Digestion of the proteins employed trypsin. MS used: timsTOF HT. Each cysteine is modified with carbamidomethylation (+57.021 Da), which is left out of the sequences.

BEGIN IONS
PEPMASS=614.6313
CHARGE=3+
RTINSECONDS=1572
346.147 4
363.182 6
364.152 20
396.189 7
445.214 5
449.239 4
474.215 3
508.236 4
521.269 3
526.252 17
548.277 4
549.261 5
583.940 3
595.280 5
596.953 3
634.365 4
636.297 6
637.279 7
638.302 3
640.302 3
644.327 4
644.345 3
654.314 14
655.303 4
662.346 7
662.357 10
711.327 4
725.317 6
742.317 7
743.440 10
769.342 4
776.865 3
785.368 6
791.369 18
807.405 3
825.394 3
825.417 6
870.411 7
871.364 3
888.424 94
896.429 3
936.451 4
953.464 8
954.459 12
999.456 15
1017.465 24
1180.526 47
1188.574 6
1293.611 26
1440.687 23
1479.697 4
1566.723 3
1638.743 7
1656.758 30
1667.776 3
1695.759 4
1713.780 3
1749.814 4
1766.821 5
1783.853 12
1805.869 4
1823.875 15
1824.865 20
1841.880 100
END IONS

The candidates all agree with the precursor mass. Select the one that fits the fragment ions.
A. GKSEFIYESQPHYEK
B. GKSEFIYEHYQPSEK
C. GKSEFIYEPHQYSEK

The answer is C. Matched b and y fragment ions: 13 for A, 15 for B and 20 for C.

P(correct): 0.99
Matched peaks: y3 (363.182), internal SEF (364.152), y6^2 (396.189), y4-H2O (508.236), a5 (521.269), y4 (526.252), b5 (549.261), y5-H2O (636.297), y5-NH3 (637.279), y10-H2O^2 (638.302), b6-H2O (644.345), y5 (654.314), b6 (662.346), internal PHQYSE (742.317), y12^2 (785.368), y6 (791.369), b7-H2O (807.405), b7 (825.417), y7-H2O (870.411), y7 (888.424), b8-H2O (936.451), b8 (954.459), y8-H2O (999.456), y8 (1017.465), y9 (1180.526), b10 (1188.574), y10 (1293.611), y11 (1440.687), b12 (1479.697), b13 (1566.723), y13-H2O (1638.743), y13 (1656.758), a14 (1667.776), b14 (1695.759), y14-H2O (1766.821), p (1841.880)